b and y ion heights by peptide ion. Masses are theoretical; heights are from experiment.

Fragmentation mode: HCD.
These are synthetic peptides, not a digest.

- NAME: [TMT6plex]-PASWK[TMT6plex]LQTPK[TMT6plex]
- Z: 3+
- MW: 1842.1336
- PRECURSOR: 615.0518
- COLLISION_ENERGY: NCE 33
M/Z|I|Annotation
815.519|17|y5
758.966|11|y9^2+
723.448|24|y8^2+
702.435|19|y4
685.913|58|b8^2+
679.932|15|y7^2+
671.371|4|b4
635.390|70|b7^2+
586.892|13|y6^2+
574.376|29|y3
571.360|38|b6^2+
514.818|44|b5^2+
485.292|11|b3
473.328|100|y2
398.260|15|b2
376.276|24|y1

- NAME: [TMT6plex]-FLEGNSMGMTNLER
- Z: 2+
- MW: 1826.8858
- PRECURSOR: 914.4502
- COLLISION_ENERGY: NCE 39
M/Z|I|Annotation
1653.781|7|b13
1451.662|19|y13
1411.655|7|b11
1338.578|24|y12
1297.612|5|b10
1209.535|41|y11
1196.564|8|b9
1152.514|8|y10
1065.524|29|b8
1038.471|11|y9
1008.502|13|b7
951.439|11|y8
877.462|28|b6
820.398|14|y7
790.430|24|b5
763.377|5|y6
676.387|14|b4
632.336|10|y5
619.365|41|b3
531.289|10|y4
490.323|41|b2
417.246|10|y3
377.239|100|b1
304.162|10|y2
175.119|80|y1

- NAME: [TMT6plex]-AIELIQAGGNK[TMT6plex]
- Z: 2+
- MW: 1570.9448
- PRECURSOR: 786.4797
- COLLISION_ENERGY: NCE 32
M/Z|I|Annotation
1271.752|24|y10
1196.684|7|b10
1158.668|34|y9
1082.641|5|b9
1029.625|33|y8
1025.619|9|b8
968.598|34|b7
916.541|53|y7
897.561|54|b6
803.457|91|y6
769.502|89|b5
675.399|78|y5
656.418|100|b4
604.362|80|y4
547.340|21|y3
543.334|95|b3
490.319|13|y2
414.291|57|b2
376.276|28|y1
301.207|68|b1

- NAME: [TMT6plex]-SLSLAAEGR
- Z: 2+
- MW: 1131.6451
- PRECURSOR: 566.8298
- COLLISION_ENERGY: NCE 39
M/Z|I|Annotation
958.541|9|b8
901.519|20|b7
816.457|14|y8
772.477|32|b6
703.373|17|y7
701.440|52|b5
630.402|41|b4
616.341|8|y6
517.318|37|b3
503.257|10|y5
432.220|6|y4
430.286|18|b2
361.183|5|y3
317.202|32|b1
232.140|100|y2
175.119|41|y1

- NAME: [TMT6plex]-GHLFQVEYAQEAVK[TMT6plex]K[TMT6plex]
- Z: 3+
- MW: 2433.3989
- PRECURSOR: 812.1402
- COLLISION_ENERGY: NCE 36
M/Z|I|Annotation
1231.777|2|y7
1160.740|2|y6
1040.573|3|b7
1032.682|1|y5
1006.085|1|y13^2+
949.543|2|y12^2+
911.530|2|b6
903.639|3|y4
832.602|2|y3
812.462|100|b5
811.980|17|y10^2+
762.445|3|y9^2+
733.534|5|y2
697.924|3|y8^2+
684.403|6|b4
616.392|3|y7^2+
602.322|2|b8^2+
580.874|2|y6^2+
537.335|8|b3
520.790|7|b7^2+
516.845|2|y5^2+
456.269|4|b6^2+
452.323|4|y4^2+
424.251|9|b2
406.734|9|b5^2+
376.276|15|y1
367.270|1|y2^2+
342.705|1|b4^2+
287.192|3|b1
269.171|1|b3^2+

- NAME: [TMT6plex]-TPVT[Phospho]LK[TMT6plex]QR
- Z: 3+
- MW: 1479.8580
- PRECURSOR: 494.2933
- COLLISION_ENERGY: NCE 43
M/Z|I|Annotation
773.519|3|y4
660.435|3|y3
527.339|64|b3
428.271|2|b2
387.263|13|y4^2+
331.218|100|b1
330.721|6|y3^2+
303.178|5|y2
175.119|63|y1

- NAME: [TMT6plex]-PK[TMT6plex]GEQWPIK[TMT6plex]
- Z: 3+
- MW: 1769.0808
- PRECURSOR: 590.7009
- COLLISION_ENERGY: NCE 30
M/Z|I|Annotation
1184.683|9|b6
1086.615|3|y7
1029.593|2|y6
998.604|12|b5
900.550|7|y5
870.545|4|b4
772.492|16|y4
722.440|3|y8^2+
697.913|10|b8^2+
641.371|7|b7^2+
592.845|96|b6^2+
586.413|100|y3
499.805|74|b5^2+
489.360|11|y2
435.776|29|b4^2+
386.750|4|y4^2+
376.276|32|y1
371.255|2|b3^2+
342.744|5|b2^2+
293.710|17|y3^2+

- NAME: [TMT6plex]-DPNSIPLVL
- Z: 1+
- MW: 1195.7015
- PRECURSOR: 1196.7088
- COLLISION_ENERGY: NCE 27
M/Z|I|Annotation
1065.614|25|b8
966.546|12|b7
853.462|2|b6
852.519|7|y8
756.409|100|b5
643.325|17|b4
556.293|4|b3
441.307|6|y4
345.197|12|b1

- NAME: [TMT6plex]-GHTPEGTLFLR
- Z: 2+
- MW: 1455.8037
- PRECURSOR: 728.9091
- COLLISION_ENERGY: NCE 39
M/Z|I|Annotation
1282.699|13|b10
1170.627|8|y10
1033.568|22|y9
1022.547|16|b8
932.520|89|y8
909.463|11|b7
751.394|10|b5
706.425|41|y6
525.298|53|b3
511.777|7|b8^2+
455.235|17|b7^2+
435.271|10|y3
424.251|64|b2
404.711|13|b6^2+
376.200|7|b5^2+
288.203|16|y2
287.192|42|b1
175.119|100|y1

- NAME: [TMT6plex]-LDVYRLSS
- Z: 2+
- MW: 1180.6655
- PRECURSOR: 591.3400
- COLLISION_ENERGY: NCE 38
M/Z|I|Annotation
839.426|33|y7
724.399|76|y6
720.413|32|b4
625.330|9|y5
557.350|84|b3
538.819|24|b7^2+
495.303|10|b6^2+
462.267|9|y4
458.281|100|b2
438.761|72|b5^2+
343.254|34|b1
306.166|3|y3
193.082|19|y2
106.050|5|y1

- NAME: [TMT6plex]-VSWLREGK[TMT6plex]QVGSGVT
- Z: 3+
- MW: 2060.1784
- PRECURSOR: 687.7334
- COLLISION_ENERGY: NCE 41
M/Z|I|Annotation
1190.658|4|y10
1061.615|6|y9
1057.599|10|b7
1000.578|3|b6
922.033|21|b13^2+
893.522|18|b12^2+
866.981|16|y14^2+
850.006|4|b11^2+
823.465|5|y13^2+
771.961|13|b9^2+
730.425|14|y12^2+
715.434|26|b4
707.932|8|b8^2+
673.883|3|y11^2+
602.350|59|b3
531.311|1|y9^2+
529.303|2|b7^2+
519.277|1|y6
500.793|8|b6^2+
436.271|20|b5^2+
416.271|63|b2
329.239|100|b1
276.155|1|y3
219.134|15|y2
120.066|49|y1

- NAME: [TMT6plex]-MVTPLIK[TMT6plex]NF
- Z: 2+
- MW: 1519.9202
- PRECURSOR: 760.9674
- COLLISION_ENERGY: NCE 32
M/Z|I|Annotation
1160.724|38|y8
1061.656|37|y7
960.608|100|y6
884.548|15|b6
771.464|26|b5
750.471|19|y4
678.428|43|b8^2+
637.387|36|y3
621.406|66|b7^2+
561.327|95|b3
460.279|70|b2
432.281|17|y5^2+
361.211|74|b1

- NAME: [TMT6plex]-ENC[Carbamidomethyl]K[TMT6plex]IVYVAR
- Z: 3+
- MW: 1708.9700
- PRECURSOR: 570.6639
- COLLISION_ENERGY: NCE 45
M/Z|I|Annotation
1103.628|1|b5
990.544|3|b4
768.436|4|b9^2+
732.918|2|b8^2+
720.440|13|y6
683.384|11|b7^2+
676.390|4|y9^2+
633.286|12|b3
619.368|2|y8^2+
607.356|21|y5
601.852|44|b6^2+
552.318|59|b5^2+
508.288|20|y4
495.776|71|b4^2+
473.256|15|b2
359.213|23|b1
345.224|8|y3
246.156|13|y2
175.119|100|y1